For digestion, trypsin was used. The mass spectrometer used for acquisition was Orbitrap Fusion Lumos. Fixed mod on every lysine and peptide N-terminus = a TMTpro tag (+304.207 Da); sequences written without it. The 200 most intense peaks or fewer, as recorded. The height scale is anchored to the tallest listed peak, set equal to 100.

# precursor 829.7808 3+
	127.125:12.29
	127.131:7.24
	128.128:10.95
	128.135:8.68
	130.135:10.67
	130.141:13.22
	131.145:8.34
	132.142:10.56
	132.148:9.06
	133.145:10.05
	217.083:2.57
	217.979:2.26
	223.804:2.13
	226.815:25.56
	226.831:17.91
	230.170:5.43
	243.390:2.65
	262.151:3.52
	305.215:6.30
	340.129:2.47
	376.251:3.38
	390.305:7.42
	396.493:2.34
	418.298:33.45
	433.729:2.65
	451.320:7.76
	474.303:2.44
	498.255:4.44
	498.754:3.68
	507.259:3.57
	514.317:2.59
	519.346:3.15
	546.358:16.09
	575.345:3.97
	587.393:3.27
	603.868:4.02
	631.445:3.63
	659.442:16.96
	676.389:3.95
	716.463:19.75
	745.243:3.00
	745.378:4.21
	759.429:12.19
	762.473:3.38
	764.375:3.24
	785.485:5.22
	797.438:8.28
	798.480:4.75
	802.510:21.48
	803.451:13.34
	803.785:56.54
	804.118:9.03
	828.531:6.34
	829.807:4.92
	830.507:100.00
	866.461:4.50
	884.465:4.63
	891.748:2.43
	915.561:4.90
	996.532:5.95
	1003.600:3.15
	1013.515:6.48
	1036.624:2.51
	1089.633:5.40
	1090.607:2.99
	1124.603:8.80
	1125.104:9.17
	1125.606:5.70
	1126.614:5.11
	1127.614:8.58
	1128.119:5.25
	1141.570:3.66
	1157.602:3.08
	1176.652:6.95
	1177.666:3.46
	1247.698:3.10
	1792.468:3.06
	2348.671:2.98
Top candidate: ITYDSEQVASSSSGALITVVR - 99%
Modified residues: only the fixed ones | Elemental formula: C101[13C]7H180N26[15N]2O38 | Monoisotopic mass: 2486.3189 Da | Precursor mass error: +0.7 ppm | Intensity explained: 30% | Cleavages seen: 12 of 20 | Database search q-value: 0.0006 | Stretches of unproven order: Y3-D4, S13-L16, T18-R21
Interpreted peaks:
reporter ion: 127.125
reporter ion: 127.131
reporter ion: 128.128
reporter ion: 128.135
reporter ion: 130.135
reporter ion: 130.141
reporter ion: 131.145
reporter ion: 132.142
reporter ion: 132.148
reporter ion: 133.145
intact tag: 305.215
a1+: 390.305
b1+: 418.298
y4+: 474.303
b2+: 519.346
y5+: 587.393
b4+: 797.438
b5-H2O+: 866.461
b5+: 884.465
y9+: 915.561
b6+: 1013.515
y11+: 1089.633
b7+: 1141.570
y12+: 1176.652
y13+: 1247.698